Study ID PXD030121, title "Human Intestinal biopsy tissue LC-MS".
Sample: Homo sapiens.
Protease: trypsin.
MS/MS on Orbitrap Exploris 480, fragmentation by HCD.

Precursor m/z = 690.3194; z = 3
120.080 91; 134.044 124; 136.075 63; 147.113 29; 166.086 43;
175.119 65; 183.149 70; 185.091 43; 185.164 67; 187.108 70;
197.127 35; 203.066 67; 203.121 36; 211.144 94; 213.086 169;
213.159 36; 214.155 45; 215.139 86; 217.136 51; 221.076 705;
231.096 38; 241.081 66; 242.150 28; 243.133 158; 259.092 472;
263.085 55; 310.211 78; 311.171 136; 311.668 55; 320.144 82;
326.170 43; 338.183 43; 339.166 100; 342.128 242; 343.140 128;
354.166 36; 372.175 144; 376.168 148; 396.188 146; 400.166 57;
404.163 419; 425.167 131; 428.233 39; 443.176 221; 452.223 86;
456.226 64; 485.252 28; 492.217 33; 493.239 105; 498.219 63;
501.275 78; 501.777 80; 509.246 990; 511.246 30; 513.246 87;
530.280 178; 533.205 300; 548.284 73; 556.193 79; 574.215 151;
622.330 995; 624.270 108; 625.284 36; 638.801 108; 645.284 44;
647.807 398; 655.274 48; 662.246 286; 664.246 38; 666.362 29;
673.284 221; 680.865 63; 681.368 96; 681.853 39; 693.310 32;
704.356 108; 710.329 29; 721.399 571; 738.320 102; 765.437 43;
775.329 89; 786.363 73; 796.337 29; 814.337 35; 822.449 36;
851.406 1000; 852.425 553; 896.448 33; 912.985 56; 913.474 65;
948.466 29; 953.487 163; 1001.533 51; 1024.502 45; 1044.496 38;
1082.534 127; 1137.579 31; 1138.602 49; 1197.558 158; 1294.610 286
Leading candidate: C(+39.99)FIEEIPDETMVIGNYR
Probability correct: 70%
Observed mass: 2067.936 Da
What each peak is: y(1)+ at 175.119 | y(2)+ at 338.183 | y(3)+ at 452.223 | y(4)+ at 509.246 | y(5)+ at 622.330 | y(5)++ at 311.668 | y(6)+ at 721.399 | y(8)+ at 953.487 | y(9)+ at 1082.534 | y(10)+ at 1197.558 | y(11)+ at 1294.610 | y(11)++ at 647.807 | y(12)++ at 704.356 | b(3)+ at 404.163 | b(4)+ at 533.205 | b(5)+ at 662.246 | b(6)+ at 775.329 | y(4)-NH3+ at 492.217 | y(11)-H2O++ at 638.801 | a(2)+ at 263.085 | a(3)+ at 376.168 | int. IP-CO at 183.149 | int. PD-CO at 185.091 | int. VI-CO at 185.164 | int. IP at 211.144 | int. PD at 213.086 | int. VI at 213.159 | int. IE-CO at 215.139 | int. ET at 231.096 | int. EE-H2O at 241.081 | int. IE at 243.133 | int. EE at 259.092 | int. IPD at 326.170 | int. PDE at 342.128 | int. IEE-H2O at 354.166 | int. IEE at 372.175 | int. PDET at 443.176 | int. PDETM at 574.215 | int. PDETMV at 673.284 | imm(F) at 120.080 | imm(Y) at 136.075